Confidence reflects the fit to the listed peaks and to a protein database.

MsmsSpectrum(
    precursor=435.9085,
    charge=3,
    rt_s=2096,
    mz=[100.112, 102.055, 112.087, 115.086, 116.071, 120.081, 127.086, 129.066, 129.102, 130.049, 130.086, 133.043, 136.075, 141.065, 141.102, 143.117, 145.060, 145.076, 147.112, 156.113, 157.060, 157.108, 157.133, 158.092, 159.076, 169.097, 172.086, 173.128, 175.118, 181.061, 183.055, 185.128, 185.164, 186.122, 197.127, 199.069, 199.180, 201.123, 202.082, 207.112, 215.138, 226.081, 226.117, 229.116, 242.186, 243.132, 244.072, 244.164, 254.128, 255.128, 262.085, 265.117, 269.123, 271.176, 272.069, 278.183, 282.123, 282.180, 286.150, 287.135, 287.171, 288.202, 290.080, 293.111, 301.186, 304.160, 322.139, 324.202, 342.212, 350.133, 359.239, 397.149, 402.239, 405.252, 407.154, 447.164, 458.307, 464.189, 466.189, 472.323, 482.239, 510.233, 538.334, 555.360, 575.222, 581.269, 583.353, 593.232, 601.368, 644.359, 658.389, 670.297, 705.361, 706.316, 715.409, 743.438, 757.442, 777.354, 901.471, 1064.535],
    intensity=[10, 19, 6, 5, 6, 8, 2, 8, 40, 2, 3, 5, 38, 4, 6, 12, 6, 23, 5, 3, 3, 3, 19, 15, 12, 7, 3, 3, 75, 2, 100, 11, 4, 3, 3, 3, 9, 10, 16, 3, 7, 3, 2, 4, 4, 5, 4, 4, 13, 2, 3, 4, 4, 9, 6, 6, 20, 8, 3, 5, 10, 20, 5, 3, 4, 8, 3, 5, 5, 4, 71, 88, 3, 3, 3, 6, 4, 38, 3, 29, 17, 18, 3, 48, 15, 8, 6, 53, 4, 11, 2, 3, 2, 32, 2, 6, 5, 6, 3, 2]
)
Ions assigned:
175.118,y1 +R
288.202,y2 +L
359.239,y3 +A
472.323,y4 +L
601.368,y5 +E
301.186,y5++
715.409,y6 +N
901.471,y7 +E(cam)
1064.535,y8 +Y
242.186,b2 +LK
405.252,b3 +Y
705.361,b5 +E(cam)N
157.108,y1-H2O
158.092,y1-NH3
271.176,y2-NH3
342.212,y3-NH3
583.353,y5-H2O
102.055,Imm-E
112.087,Imm-R-NH3
136.075,Imm-Y
Peptide candidates:
1) LKYE(cam)NELALR	high, 90%
Modifications: carbamidomethylation on E4
Elemental formula: C58H96N16O18
Theoretical neutral mass: 1304.7089 Da
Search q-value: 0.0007

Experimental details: The study's record names Mycobacterium tuberculosis and Homo sapiens. Conditions of this sample: extract: FASP tryptic digest. The enzyme used for digestion was trypsin. MS2 spectra: HCD, acquired on Q Exactive.